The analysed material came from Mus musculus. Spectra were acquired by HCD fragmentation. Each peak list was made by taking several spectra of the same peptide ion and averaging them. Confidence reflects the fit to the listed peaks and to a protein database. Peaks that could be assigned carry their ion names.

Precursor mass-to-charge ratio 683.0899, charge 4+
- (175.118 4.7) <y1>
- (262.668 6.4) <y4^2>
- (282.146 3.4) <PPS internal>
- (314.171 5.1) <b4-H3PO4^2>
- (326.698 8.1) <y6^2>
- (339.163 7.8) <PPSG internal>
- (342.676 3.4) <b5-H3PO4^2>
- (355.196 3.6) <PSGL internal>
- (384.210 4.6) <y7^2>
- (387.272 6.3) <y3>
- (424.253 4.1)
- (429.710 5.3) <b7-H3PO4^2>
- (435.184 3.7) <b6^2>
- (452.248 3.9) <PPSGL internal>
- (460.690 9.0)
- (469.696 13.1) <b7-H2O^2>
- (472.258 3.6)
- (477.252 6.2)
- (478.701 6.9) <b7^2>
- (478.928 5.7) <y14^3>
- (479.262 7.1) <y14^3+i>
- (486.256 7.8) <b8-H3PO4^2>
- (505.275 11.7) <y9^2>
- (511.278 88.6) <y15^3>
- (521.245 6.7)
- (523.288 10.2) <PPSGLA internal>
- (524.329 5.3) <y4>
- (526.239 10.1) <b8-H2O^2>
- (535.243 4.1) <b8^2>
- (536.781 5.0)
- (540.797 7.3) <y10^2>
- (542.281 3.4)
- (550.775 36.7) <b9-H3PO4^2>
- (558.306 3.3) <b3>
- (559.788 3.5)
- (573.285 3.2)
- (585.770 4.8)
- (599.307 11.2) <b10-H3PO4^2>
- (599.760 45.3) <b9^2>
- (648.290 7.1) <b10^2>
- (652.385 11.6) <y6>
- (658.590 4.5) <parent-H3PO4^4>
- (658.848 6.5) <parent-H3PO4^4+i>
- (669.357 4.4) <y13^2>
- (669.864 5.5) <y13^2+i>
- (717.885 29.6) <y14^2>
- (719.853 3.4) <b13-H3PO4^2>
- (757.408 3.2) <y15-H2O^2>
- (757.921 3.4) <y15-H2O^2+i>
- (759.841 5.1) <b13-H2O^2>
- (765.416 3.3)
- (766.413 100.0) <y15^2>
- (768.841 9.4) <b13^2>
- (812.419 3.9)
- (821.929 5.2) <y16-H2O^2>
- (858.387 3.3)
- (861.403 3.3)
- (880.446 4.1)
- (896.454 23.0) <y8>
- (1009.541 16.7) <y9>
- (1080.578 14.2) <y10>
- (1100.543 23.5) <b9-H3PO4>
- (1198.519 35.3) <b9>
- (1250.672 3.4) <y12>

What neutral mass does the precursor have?
Subtract 1.00728 from the m/z and multiply the result by 4: 2728.330 Da.

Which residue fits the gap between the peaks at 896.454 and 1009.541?
A difference of 113.087 is observed; it matches leucine or isoleucine (L/I), residue mass 113.084.

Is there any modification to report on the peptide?
Yes, an iTRAQ 4-plex tag on the N-terminus and phosphorylation on S4.

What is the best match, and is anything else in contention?
(itraq4)-RQES(ph)GSSLEPPSGLALEDGAHVLR
ID confidence: 95%